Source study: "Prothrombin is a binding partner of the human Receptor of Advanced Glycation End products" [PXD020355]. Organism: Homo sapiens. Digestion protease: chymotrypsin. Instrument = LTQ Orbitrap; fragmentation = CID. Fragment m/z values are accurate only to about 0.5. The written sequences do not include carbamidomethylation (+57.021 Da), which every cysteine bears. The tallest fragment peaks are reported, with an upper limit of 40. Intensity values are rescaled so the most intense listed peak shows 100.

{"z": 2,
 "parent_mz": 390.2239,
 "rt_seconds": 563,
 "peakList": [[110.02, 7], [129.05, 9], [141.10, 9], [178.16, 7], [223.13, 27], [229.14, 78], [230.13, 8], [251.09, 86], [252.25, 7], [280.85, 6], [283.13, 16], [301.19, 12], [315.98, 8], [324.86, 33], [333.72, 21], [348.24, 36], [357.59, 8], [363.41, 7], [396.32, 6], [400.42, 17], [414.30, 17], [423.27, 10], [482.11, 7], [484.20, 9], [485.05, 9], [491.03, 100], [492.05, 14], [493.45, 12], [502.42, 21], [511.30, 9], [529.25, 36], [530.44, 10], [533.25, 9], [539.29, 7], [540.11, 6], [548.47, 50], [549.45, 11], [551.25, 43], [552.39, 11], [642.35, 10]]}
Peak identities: 229.14 y2, 414.30 y4, 529.25 y5, 642.35 y6, 251.09 b2, 423.27 b4, 551.25 b5, 324.86 b6++, 396.32 y4-H2O, 511.30 y5-H2O, 533.25 b5-H2O, 223.13 a2, 530.44 y5 isotope, 552.39 b5 isotope
Peptide matches:
#1 HLDGKPL 99%
Molecular formula: C35H58N10O10; Precursor mass error: -0.6 ppm; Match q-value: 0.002; From protein: Advanced glycosylation end product-specific receptor (AGER, Q15109); Neutral mass: 778.433 Da